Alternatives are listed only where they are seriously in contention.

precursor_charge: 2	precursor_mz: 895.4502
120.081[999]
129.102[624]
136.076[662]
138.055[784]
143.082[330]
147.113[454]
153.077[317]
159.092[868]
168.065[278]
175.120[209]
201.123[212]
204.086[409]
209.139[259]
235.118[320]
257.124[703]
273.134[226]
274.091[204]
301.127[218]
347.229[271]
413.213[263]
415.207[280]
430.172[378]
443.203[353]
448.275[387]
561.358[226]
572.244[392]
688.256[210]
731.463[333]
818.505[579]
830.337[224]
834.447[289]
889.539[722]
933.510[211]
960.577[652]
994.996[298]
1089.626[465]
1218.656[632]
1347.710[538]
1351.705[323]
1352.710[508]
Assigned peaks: 129.10 y1-H2O, 143.08 b1, 147.11 y1, 159.09 immonium W, 201.12 int SL, 257.12 b2, 273.13 int NW-CO, 301.13 int NW, 347.23 y3, 415.21 a3, 430.17 int NWE, 443.20 b3, 448.28 y4, 561.36 y5, 572.24 b4, 731.46 y7, 818.51 y8, 830.34 b6, 889.54 y9, 960.58 y10, 1089.63 y11, 1218.66 y12, 1347.71 y13
Assignment: [+43.0058]-VNWEEEAASGLLTSLK
Chance of being right: 90%
Formula: C78H124N20O28 | Explained intensity: 61% | Bonds covered: 13 of 15 | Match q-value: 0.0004 | Organism: Homo sapiens | Observed mass: 1788.886 Da | Order not shown by the fragments: G10-L11, S14-L15

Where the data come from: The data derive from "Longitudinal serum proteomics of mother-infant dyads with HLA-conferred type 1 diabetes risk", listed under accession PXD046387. The specimen is from Homo sapiens. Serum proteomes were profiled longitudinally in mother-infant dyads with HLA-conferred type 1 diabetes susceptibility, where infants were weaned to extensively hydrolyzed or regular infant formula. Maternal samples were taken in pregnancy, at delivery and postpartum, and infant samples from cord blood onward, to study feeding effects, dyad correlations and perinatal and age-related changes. The sample: material: serum; clinical group: HLA-conferred type 1 diabetes risk; time: time of delivery. Digested with trypsin. Which instrument and fragmentation? Q Exactive HF and HCD.